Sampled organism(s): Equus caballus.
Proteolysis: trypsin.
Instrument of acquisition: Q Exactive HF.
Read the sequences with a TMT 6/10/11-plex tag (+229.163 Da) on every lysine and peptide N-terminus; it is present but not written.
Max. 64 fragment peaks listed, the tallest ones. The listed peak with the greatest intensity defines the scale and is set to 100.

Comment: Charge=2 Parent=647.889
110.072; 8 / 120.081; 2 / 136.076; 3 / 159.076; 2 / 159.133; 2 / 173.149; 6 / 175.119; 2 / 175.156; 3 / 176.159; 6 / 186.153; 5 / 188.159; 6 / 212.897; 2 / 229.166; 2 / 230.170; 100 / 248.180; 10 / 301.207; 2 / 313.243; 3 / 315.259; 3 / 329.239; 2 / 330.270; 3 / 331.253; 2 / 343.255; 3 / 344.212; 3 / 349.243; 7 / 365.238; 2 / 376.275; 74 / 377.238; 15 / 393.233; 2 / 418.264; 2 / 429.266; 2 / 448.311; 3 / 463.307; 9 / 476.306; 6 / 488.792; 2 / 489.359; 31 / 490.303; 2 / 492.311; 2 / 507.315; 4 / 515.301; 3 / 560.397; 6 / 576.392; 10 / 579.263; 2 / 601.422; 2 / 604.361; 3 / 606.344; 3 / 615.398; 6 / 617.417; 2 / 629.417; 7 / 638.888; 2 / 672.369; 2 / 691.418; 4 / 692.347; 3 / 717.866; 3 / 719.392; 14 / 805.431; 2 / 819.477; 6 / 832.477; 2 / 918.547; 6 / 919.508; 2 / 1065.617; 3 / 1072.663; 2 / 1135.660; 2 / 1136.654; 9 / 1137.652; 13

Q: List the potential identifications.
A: {"FVQDLSK": 0.99}

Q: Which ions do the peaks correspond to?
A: F immonium = 120.081, tag ion = 230.170, a1 = 349.243, y1 = 376.275, b1 = 377.238, a2 = 448.311, y2 = 463.307, b2 = 476.306, y3 = 576.392, b3 = 604.361, parent-H2O++ = 638.888, y4 = 691.418, b4 = 719.392, y5 = 819.477, b5 = 832.477, y6 = 918.547, b6 = 919.508

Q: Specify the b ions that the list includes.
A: b1, b2, b3, b4, b5 and b6.

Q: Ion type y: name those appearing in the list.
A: y1, y2, y3, y4, y5 and y6.

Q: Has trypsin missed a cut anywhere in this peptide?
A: No missed sites.

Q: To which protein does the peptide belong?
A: UTP--glucose-1-phosphate uridylyltransferase (UGP2, A0A3Q2I375), residues 4 to 10.